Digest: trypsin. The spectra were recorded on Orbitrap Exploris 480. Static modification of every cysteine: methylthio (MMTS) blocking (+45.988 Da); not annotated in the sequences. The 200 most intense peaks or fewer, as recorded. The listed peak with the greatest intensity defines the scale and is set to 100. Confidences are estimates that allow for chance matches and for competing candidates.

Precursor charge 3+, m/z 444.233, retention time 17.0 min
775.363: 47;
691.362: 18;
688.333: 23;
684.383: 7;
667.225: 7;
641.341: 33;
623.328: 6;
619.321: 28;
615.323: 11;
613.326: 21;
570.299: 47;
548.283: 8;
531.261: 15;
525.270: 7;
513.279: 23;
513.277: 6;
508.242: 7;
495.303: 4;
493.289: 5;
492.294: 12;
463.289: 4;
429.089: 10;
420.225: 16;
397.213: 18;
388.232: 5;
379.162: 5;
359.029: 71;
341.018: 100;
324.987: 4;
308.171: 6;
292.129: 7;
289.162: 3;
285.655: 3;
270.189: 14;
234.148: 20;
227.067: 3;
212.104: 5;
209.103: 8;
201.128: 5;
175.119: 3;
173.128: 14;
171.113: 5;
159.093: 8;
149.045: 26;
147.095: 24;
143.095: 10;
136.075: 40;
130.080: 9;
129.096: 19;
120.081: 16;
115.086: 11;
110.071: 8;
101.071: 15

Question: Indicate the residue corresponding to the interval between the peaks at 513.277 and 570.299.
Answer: Observed 57.022, residue mass 57.021, matched to glycine (G).

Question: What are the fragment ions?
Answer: y2 +SK at 234.15, y3 +W at 420.23, y4 +Q at 548.28, y5 +A at 619.32, y10++ at 531.26, b2 +RL at 270.19, b4 +QD at 513.28, b5 +G at 570.30, b5++ at 285.66, b6 +A at 641.34, b6-H2O at 623.33, immonium Q at 101.07, immonium W at 159.09

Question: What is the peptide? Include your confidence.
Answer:
#1 RLQDGAAAQWSK - 0.99

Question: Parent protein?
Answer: Vitellogenin (EOD39_12989, A0A662YPP2, Acipenser ruthenus), residues 767 to 778.

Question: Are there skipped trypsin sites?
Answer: 1, namely after R1.